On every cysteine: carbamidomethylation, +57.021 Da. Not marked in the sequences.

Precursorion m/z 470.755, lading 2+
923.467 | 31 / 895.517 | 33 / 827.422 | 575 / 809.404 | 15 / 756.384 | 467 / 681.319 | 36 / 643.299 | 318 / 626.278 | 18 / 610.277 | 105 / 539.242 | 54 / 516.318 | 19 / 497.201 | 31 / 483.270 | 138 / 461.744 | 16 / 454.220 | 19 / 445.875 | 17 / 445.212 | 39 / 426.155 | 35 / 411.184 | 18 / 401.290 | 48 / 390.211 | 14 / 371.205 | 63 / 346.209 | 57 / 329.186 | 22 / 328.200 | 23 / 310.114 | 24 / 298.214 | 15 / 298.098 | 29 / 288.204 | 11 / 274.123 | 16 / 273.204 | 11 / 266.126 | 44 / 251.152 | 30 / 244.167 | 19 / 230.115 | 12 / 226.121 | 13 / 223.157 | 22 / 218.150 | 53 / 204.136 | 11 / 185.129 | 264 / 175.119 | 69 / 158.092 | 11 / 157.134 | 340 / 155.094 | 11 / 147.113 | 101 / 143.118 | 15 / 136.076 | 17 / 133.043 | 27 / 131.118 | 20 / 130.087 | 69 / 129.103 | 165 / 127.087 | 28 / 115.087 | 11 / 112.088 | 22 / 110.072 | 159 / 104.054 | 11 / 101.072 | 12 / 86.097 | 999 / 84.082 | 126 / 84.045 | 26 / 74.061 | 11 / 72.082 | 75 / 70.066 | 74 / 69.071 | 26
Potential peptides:
- IALCHQAK | 0.99
PTMs: only the fixed ones | Chemical formula: C40H69N13O11S | Theoretical neutral mass: 939.4960 Da | Cleavages seen: 7 of 7 | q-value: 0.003 | Observed mass: 939.495 Da | Cleavage: one end was not made by the enzyme | Residues the ladder does not order: none
Fragment ions:
imm L/I: 86.10
y7: 827.42
y6: 756.38
a2: 157.13
y5: 643.30
b2: 185.13
y1-H2O: 129.10
imm H: 110.07
y4: 483.27
imm K-NH3: 84.08
y1: 147.11
y1-NH3: 130.09
y3: 346.21
int LCHQ: 539.24
y2: 218.15
int HQ: 266.13
int CHQ: 426.16
int CHQA: 497.20
int CH: 298.10
imm C(cam): 133.04
imm Q-NH3: 84.05
y3-H2O: 328.20
y3-NH3: 329.19
int LCH: 411.18
y5-NH3: 626.28
int LC: 274.12
b3: 298.21
imm Q: 101.07

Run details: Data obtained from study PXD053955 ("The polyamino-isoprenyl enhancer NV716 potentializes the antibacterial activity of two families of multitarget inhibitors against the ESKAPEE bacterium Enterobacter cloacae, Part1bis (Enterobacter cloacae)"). The sample was taken from Enterobacter cloacae. The sample: strain: ATCC 23355; material: cell lysate; extract: streptavidin enrichment of click-labelled proteins. Proteins were proteolysed with trypsin. Instrument = Q Exactive Plus. The software merged each recognised isotope cluster into one peak at charge 1.